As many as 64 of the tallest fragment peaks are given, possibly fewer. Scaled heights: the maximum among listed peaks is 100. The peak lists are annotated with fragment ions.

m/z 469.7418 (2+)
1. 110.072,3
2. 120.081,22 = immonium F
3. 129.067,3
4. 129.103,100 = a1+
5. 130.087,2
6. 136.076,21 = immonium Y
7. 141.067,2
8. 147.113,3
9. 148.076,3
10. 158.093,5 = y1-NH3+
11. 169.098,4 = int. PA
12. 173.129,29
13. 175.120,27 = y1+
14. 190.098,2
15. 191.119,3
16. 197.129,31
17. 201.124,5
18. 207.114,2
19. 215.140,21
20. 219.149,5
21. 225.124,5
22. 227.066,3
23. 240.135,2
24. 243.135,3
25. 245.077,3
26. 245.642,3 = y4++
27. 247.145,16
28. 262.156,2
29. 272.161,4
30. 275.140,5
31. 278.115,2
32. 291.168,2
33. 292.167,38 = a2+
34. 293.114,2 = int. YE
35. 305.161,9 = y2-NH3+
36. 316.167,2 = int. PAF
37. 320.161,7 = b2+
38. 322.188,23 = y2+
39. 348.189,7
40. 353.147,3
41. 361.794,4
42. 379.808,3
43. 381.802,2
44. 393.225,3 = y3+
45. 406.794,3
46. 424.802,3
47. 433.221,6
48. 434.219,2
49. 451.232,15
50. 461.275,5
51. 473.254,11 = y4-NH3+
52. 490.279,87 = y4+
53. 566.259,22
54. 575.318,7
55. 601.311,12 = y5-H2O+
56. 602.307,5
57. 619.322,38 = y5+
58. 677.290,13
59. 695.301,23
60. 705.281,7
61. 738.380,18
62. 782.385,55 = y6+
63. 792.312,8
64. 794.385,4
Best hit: [+57.0215]-VYEPAFR, high, 85%
Elemental formula: C44H63N11O12
Monoisotopic mass: 937.4658 Da
Explained intensity: 59%
Backbone bonds with an ion: 6 of 6
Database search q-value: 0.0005

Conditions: Proteolysis was carried out with trypsin. Fragmentation by HCD; spectra measured on Orbitrap Fusion Lumos.